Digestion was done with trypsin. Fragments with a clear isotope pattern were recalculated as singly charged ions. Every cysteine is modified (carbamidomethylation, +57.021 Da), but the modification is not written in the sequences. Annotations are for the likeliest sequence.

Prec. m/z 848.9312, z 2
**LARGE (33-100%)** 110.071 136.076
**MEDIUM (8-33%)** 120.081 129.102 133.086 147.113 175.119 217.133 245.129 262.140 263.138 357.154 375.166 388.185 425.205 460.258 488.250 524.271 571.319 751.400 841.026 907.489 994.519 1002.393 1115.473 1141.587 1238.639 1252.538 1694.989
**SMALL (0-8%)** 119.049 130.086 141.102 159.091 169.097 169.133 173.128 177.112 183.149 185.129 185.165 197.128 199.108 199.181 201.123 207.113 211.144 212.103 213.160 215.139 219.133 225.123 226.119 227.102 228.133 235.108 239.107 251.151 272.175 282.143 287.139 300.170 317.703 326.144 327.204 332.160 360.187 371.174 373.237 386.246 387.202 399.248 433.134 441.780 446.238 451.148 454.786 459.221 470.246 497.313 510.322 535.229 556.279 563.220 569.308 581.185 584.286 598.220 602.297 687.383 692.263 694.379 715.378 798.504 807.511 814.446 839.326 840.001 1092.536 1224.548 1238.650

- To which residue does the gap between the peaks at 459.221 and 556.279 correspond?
  The gap comes to 97.058. The residue that fits is proline (P), residue mass 97.053.

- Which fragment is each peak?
  147.113 -> y1 +K | 262.140 -> y2 +D | 425.205 -> y3 +Y | 524.271 -> y4 +V | 694.379 -> y6 +GI | 751.400 -> y7 +G | 907.489 -> y9 +GV | 994.519 -> y10 +S | 1141.587 -> y11 +F | 1238.639 -> y12 +P | 225.123 -> b2 +[-17.0265]-QI | 388.185 -> b3 +Y | 459.221 -> b4 +A | 556.279 -> b5 +P | 129.102 -> y1-H2O | 130.086 -> y1-NH3 | 207.113 -> b2-H2O | 197.128 -> a2 | 360.187 -> a3 | 141.102 -> internal AP-CO | 169.097 -> internal AP | 185.165 -> internal IV-CO | 213.160 -> internal IV | 217.133 -> internal PF-CO | 228.133 -> internal GGI | 235.108 -> internal YA | 245.129 -> internal PF | 263.138 -> internal VY | 327.204 -> internal VGGI | 332.160 -> internal YAP | 488.250 -> internal PFSGV | 120.081 -> immonium F | 136.076 -> immonium Y

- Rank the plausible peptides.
  [-17.0265]-QIYAPFSGVGGIVYDK (very high, 99%)

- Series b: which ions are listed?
  b2, b3, b4 and b5.

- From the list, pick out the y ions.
  y1, y2, y3, y4, y6, y7, y9, y10, y11 and y12.

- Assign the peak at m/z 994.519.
  At m/z 994.519 the ion is y10, which denotes the last 10 residues (SGVGGIVYDK), charge 1+.